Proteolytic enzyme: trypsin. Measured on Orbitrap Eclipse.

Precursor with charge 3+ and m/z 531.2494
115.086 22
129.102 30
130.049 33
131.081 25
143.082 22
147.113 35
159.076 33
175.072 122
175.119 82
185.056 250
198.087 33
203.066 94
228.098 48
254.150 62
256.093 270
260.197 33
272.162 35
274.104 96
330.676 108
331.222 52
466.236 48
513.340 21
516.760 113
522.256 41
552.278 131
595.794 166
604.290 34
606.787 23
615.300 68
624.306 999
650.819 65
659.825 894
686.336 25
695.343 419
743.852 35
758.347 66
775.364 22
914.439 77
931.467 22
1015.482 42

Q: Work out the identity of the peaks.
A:
- int. AA-CO, 115.086
- int. SA-CO, 131.081
- int. AA, 143.082
- int. SA, 159.076
- a2, 175.072
- y1, 175.119
- b2-H2O, 185.056
- b2, 203.066
- b3-H2O, 256.093
- b3, 274.104
- y5 2+, 330.676
- y2, 331.222
- y8 2+, 466.236
- y9 2+, 516.760
- y10 2+, 552.278
- y11 2+, 595.794
- y12-H2O 2+, 615.300
- y12 2+, 624.306
- y13-H2O 2+, 650.819
- y13 2+, 659.825
- y14-H2O 2+, 686.336
- y14 2+, 695.343
- y6-NH3, 758.347
- y8-NH3, 914.439
- y8, 931.467
- y9-NH3, 1015.482

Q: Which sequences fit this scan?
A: DSAAGSATGVDEAERR
Confidence: 99%

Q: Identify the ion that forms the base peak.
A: The peak at m/z 624.306 is y12 2+: the last 12 residues (GSATGVDEAERR), charge 2+.

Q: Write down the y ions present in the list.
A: y1, y2, y5, y8, y9, y10, y11, y12, y13 and y14.